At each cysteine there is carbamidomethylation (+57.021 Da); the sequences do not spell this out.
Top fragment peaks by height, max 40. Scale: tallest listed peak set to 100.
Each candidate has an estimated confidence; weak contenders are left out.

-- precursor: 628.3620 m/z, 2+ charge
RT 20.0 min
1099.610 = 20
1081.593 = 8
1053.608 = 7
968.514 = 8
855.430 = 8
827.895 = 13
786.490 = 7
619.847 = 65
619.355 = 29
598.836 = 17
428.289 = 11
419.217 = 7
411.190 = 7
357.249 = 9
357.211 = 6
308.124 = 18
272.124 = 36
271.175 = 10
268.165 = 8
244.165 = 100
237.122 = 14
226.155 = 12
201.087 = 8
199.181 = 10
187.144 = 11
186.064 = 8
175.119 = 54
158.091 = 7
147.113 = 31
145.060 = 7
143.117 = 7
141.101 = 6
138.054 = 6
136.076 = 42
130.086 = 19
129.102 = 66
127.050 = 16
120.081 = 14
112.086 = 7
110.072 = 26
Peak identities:
- y1 +R, 175.12
- y7, 786.49
- y10 +PSE, 1099.61
- b8, 855.43
- b9 +I, 968.51
- b10 +L, 1081.59
- y1-NH3, 158.09
- y2-NH3, 271.18
- b8-H2O++, 419.22
- a10, 1053.61
- p-H2O++, 619.36
- p-NH3++, 619.85
- Imm-R-NH3, 112.09
Sequence: RPSEAQSVILR
Match confidence: 99%
Modified residues: none
Molecular formula: C53H94N18O17
Monoisotopic mass: 1254.7044 Da
Precursor error: +4.0 ppm
Intensity explained: 31%
Bond coverage: 5 of 10
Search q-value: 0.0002
Species: Homo sapiens
Observed mass: 1254.709 Da
Residues the ladder does not order: P2-E4, A5-V8

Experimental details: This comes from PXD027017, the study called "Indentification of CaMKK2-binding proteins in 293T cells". The sample is from Homo sapiens. Experimental condition: strain: HEK293T; material: cells; genotype: Flag empty vector; treatment: pull-down control (Flag empty vector); extract: anti-Flag immunoprecipitate. Protein digestion was performed with trypsin. MS2 spectra: HCD, acquired on Q Exactive.